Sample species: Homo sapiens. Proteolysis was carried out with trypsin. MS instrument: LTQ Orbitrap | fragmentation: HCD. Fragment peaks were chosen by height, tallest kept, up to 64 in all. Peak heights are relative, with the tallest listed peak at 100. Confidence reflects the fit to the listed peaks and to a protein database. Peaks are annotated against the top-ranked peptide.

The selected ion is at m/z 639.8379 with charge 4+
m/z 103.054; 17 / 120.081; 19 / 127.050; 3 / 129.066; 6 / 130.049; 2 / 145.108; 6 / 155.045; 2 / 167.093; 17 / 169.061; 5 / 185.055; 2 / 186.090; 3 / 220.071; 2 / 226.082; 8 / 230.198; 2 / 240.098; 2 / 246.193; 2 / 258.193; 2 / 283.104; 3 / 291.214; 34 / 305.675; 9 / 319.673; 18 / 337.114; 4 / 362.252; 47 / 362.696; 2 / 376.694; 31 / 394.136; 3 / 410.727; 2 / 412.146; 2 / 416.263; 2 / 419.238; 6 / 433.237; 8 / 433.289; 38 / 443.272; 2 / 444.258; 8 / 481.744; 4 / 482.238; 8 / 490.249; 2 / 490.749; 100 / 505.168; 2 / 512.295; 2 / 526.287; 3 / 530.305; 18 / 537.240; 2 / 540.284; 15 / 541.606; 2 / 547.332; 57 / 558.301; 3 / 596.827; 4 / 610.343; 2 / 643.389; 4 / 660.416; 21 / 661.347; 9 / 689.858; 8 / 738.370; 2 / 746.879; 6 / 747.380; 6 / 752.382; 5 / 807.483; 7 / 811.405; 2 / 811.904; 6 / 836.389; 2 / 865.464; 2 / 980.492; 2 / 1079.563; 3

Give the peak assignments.
* 291.214 = y1 +K(+144.10)
* 362.252 = y2 +A
* 433.289 = y3 +A
* 547.332 = y4 +N
* 660.416 = y5 +I
* 807.483 = y6 +F
* 258.193 = b1 +(+144.10)-L
* 444.258 = b3 +GE
* 319.673 = b4++ +H(+57.02)
* 752.382 = b5 +N
* 376.694 = b5++
* 865.464 = b6 +I
* 433.237 = b6++
* 980.492 = b7 +D
* 490.749 = b7++
* 1079.563 = b8 +V
* 540.284 = b8++
* 596.827 = b9++ +L
* 661.347 = b10++ +E
* 689.858 = b11++ +G
* 746.879 = b12++ +N
* 811.405 = b13++ +E
* 530.305 = y4-NH3
* 643.389 = y5-NH3
* 481.744 = b7-H2O++
* 482.238 = b7-NH3++
* 738.370 = b12-NH3++
* 230.198 = a1
* 416.263 = a3
* 537.240 = int(H(+57.02)NID)
* 120.081 = immonium F
* 145.108 = whole tag
* 747.380 = b12++ 13C

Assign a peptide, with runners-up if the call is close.
(+144.10)-LGEH(+57.02)NIDVLEGNEQFINAAK(+144.10)
Probability: 90%

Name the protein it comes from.
Trypsin (P00761, Sus scrofa), residues 58 to 77.

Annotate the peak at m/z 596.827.
mz=596.827; ion=b9++; description=the first 9 residues (LGEHNIDVL), charge 2+

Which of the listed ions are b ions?
b1, b3, b4, b5, b6, b7, b8, b9, b10, b11, b12 and b13.